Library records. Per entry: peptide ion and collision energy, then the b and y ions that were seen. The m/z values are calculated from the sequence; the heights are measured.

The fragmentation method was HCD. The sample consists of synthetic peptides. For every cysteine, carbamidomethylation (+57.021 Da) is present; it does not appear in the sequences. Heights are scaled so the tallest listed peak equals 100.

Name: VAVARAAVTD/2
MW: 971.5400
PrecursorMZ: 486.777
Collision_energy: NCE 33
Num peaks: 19
134.0448 23 y1
171.1128 59 b2
235.0925 90 y2
270.1812 6 b3
284.6819 3 b6^2
320.2005 10 b7^2
334.1609 3 y3
341.2183 1 b4
369.7347 1 b8^2
420.2585 2 b9^2
497.3195 7 b5
568.3566 24 b6
632.3362 8 y6
639.3937 61 b7
703.3734 45 y7
738.4621 100 b8
802.4418 98 y8
839.5098 10 b9
873.4789 49 y9

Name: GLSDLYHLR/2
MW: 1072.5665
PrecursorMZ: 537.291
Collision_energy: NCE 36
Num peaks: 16
171.1128 32 b2
175.1190 28 y1
258.1448 6 b3
288.2030 21 y2
294.6663 6 y4^2
351.2083 7 y5^2
373.1718 7 b4
408.7218 6 y6^2
425.2619 45 y3
452.2378 12 y7^2
486.2558 2 b5
508.7798 2 y8^2
588.3253 74 y4
701.4093 62 y5
816.4363 36 y6
903.4683 100 y7

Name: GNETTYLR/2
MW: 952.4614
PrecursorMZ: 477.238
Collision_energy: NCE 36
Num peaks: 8
172.0717 48 b2
175.1190 55 y1
288.2030 36 y2
301.1143 5 b3
451.2664 51 y3
552.3140 100 y4
653.3617 72 y5
782.4043 40 y6

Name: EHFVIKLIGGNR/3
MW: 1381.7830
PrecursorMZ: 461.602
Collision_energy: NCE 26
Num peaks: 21
175.1190 2 y1
258.6481 7 y5^2
267.1088 28 b2
315.1901 3 y6^2
346.1833 7 y3
379.2376 12 y7^2
403.2048 100 y4
414.1772 14 b3
434.2580 10 b7^2
435.7796 10 y8^2
485.3138 11 y9^2
490.8000 2 b8^2
513.2456 16 b4
516.2889 76 y5
558.8480 50 y10^2
626.3297 16 b5
629.3729 34 y6
754.4246 5 b6
757.4679 9 y7
867.5087 4 b7
870.5519 4 y8